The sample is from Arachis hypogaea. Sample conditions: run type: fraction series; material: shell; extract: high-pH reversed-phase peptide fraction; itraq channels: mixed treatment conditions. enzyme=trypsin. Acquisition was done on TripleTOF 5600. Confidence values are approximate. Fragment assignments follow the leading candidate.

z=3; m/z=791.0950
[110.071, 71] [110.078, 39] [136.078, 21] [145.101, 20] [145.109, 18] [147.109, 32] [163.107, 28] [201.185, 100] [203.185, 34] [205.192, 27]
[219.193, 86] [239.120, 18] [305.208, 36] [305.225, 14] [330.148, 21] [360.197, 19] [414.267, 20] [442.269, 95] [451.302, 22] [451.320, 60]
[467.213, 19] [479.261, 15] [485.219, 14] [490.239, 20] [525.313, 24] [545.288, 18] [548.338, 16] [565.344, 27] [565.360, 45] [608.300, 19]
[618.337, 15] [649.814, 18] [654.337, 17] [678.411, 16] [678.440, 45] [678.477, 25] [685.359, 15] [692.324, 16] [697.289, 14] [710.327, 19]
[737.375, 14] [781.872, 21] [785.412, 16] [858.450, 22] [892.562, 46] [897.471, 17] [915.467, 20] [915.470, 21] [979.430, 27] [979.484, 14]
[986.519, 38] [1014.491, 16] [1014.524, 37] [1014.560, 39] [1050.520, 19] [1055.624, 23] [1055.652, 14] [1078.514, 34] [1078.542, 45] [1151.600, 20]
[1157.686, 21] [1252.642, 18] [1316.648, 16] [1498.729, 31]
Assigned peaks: 451.320: y1 +K(+304.21), 565.360: y2 +N, 678.440: y3 +L, 892.562: y5 +TL, 1055.652: y6 +Y, 442.269: b1 +(+304.21)-H, 490.239: b6++, 1078.542: b7 +V, 608.300: b8++ +H, 1316.648: b9 +T, 548.338: y2-NH3, 525.313: b2-CH4SO, 858.450: b5-CH4SO, 915.467: b6-CH4SO, 1151.600: b8-CH4SO, 1252.642: b9-CH4SO, 649.814: b9-H2O++, 781.872: b11-H2O++, 785.412: precursor-NH3+++, 110.071: Imm-H, 136.078: Imm-Y
Call: (+304.21)-HM(+15.99)EGFGVHTYTLLNK(+304.21)
Assignment confidence: 99%
Other contenders: nothing close
Molecular formula: C93[13C]14H167N27[15N]2O29S
Calculated mass: 2370.2616 Da
Mass error: +0.7 ppm
Matched intensity: 38%
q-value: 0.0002
Protein match: Catalase (Ahy_A08g037744, A0A445BRP0)
Residues: 201-215
Precursor neutral mass: 2370.263 Da
Order not shown by the fragments: M2-G6, T11-L12